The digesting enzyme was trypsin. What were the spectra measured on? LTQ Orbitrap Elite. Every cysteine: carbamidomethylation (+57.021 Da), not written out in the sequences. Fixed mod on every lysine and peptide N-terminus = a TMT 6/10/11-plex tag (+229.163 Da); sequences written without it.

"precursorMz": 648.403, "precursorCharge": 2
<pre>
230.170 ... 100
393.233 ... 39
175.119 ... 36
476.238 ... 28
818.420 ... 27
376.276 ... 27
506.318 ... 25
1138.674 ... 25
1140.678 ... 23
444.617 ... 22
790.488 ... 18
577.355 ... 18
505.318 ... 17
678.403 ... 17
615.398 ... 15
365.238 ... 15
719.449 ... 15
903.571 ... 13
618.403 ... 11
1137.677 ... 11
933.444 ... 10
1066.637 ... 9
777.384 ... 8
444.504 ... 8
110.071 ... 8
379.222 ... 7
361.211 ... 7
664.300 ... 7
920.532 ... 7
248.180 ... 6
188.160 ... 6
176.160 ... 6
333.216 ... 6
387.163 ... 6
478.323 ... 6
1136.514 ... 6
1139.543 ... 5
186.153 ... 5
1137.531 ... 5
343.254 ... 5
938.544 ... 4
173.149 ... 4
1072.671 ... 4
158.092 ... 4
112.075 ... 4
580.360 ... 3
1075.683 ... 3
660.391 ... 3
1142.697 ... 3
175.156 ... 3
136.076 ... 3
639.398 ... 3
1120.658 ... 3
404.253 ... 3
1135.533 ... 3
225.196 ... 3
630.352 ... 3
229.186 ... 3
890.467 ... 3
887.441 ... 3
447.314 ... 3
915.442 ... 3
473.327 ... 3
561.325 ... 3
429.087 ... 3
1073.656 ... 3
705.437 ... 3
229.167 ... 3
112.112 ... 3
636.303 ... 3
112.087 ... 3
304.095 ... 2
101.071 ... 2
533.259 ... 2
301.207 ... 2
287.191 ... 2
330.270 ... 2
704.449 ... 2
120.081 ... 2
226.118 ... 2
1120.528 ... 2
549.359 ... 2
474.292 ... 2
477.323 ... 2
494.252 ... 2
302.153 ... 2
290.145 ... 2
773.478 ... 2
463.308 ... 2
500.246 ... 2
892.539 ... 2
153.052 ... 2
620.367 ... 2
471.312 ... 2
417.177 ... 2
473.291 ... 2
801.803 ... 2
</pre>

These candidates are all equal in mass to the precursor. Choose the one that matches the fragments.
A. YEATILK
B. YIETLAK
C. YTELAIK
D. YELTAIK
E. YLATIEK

Candidate E. Ion matches (b and y): 4 for A, 7 for B, 4 for C, 4 for D and 11 for E.

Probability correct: 85%
Next best: YIATIEK (prob. 15%)
Explained peaks under the best match: 376.276 = y1, 505.318 = y2, 618.403 = y3, 719.449 = y4, 790.488 = y5, 903.571 = y6, 393.233 = b1, 506.318 = b2, 577.355 = b3, 678.403 = b4, 920.532 = b6, 660.391 = b4-H2O, 773.478 = b5-H2O, 365.238 = a1, 478.323 = a2, 549.359 = a3, 892.539 = a6, 639.398 = precursor-H2O^2, 136.076 = imm. Y, 230.170 = tag ion